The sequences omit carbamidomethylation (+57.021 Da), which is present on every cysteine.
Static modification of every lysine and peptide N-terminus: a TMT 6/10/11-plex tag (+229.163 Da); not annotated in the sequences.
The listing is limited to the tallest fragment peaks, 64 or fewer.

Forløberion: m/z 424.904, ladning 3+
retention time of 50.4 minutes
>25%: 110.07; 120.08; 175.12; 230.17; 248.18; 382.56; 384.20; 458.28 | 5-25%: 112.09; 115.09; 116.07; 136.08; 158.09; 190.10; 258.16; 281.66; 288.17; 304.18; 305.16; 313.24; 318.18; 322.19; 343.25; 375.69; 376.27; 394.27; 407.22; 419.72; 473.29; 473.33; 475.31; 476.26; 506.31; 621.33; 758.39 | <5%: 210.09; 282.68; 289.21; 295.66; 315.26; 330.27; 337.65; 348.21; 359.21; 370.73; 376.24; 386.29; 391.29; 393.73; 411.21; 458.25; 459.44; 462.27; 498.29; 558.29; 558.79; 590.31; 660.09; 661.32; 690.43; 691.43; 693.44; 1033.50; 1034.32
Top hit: ERHDAIFR (0.99)
Chemical formula: C53[13C]4H90N17[15N]O15; Matched intensity: 54%; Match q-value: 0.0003; From protein: Eukaryotic translation initiation factor 4 gamma 2 (Eif4g2, Q62448); Location: 72-79; Species: Mus musculus; Measured neutral mass: 1271.690 Da; Residues whose order the peaks leave open: none
Matched peaks: 175.12: y_1+, 322.19: y_2+, 506.31: y_4+, 621.33: y_5+, 758.39: y_6+, 359.21: b_1+, 258.16: b_2++, 384.20: b_4++, 419.72: b_5++, 476.26: b_6++, 158.09: y_1-NH3+, 304.18: y_2-H2O+, 305.16: y_2-NH3+, 498.29: b_2-NH3+, 318.18: b_3-NH3++, 375.69: b_4-NH3++, 411.21: b_5-NH3++, 110.07: immonium H, 112.09: immonium R-NH3, 120.08: immonium F, 230.17: intact tag

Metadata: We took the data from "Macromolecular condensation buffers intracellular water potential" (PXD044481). Sample: Mus musculus. Primary mouse lung fibroblasts were adapted for two weeks to different temperatures and medium osmolarities to study proteome and phosphoproteome adaptation to changes in water potential. Ten samples (five conditions in duplicate) were TMT-labelled, pooled and fractionated. The sample: material: primary lung fibroblasts; tmt channels: control, hypoosmotic, hyperosmotic, low temperature, high temperature (duplicates) mixed in one run. The proteins underwent trypsin digestion. MS/MS on Q Exactive, fragmentation by HCD.